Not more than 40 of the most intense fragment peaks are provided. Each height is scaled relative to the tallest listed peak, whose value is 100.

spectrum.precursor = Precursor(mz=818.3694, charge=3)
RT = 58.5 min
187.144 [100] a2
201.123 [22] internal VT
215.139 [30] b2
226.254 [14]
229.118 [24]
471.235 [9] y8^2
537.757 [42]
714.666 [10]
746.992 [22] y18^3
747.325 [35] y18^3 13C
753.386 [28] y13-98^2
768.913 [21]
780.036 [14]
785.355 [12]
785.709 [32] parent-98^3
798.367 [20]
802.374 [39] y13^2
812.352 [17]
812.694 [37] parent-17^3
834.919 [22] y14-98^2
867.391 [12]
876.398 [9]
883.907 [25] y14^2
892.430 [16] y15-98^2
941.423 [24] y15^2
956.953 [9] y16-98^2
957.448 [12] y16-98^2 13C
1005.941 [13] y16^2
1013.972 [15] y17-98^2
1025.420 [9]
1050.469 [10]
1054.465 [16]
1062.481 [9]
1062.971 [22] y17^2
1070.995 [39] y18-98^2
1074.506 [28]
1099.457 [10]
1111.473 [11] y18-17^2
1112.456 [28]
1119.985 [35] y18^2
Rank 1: TLNNEDYPLERS(+79.97)PSHVTNMR (confidence 75%) or TLNNEDYPLERSPS(+79.97)HVTNMR (confidence 10%)
Too few site-determining ions to place the modification firmly.
Neutral mass: 2452.086 Da

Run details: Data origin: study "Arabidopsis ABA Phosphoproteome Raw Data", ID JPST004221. The sample is from Arabidopsis thaliana. Conditions of this sample: strain: Col-0; genotype: wild type; material: root; treatment: abscisic acid (ABA); dose: 50 µM; time: 0 min; extract: phosphopeptide enrichment (HAMMOC). Peptides were produced with trypsin as the protease. Instrument: Q Exactive (fragmentation by HCD).